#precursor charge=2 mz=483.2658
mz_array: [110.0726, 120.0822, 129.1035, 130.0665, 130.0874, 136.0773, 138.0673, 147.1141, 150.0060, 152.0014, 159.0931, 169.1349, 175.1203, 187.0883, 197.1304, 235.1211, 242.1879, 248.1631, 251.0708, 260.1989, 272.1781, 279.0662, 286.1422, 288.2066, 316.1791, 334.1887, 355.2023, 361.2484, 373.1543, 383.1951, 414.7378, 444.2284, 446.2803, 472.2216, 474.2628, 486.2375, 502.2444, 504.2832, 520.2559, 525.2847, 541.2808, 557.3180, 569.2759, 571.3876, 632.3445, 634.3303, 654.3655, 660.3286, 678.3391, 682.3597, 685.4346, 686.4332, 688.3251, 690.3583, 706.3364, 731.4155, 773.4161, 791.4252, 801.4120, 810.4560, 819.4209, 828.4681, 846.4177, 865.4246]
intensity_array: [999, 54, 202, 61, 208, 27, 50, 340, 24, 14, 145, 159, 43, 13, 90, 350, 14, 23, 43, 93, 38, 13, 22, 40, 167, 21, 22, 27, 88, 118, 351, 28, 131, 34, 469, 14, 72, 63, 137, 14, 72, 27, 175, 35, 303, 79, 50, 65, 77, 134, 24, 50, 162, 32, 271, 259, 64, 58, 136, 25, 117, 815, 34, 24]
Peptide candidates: {"HPVGEWIK": "99%"}
Modified residues: none | Calculated monoisotopic mass: 964.5131 Da | Protein match: PC-esterase domain-containing protein 1B (PCED1B, Q96HM7) | Protein positions: 260-267 | Neutral mass: 964.517 Da | Residues the ladder does not order: G4-E5
Fragment ions: imm. H = 110.0726; y1-H2O = 129.1035; y1-NH3 = 130.0874; y1 = 147.1141; imm. W = 159.0931; internal-PV-CO = 169.1349; internal-PV = 197.1304; b2 = 235.1211; y2-H2O = 242.1879; y2 = 260.1989; internal-VGE = 286.1422; b3-H2O = 316.1791; b3 = 334.1887; internal-GEW = 373.1543; internal-PVGE = 383.1951; y7 2+ = 414.7378; y3 = 446.2803; internal-VGEW = 472.2216; prec-H2O 2+ = 474.2628; internal-GEWI = 486.2375; b5-H2O = 502.2444; b5 = 520.2559; y4-H2O = 557.3180; internal-PVGEW = 569.2759; y5 = 632.3445; a6 = 678.3391; internal-PVGEWI = 682.3597; b6-H2O = 688.3251; b6 = 706.3364; y6 = 731.4155; a7 = 791.4252; b7-H2O = 801.4120; y7-H2O = 810.4560; b7 = 819.4209; y7 = 828.4681

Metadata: The biological material was derived from Homo sapiens. Cleavage enzyme: trypsin. Fragmentation used: HCD.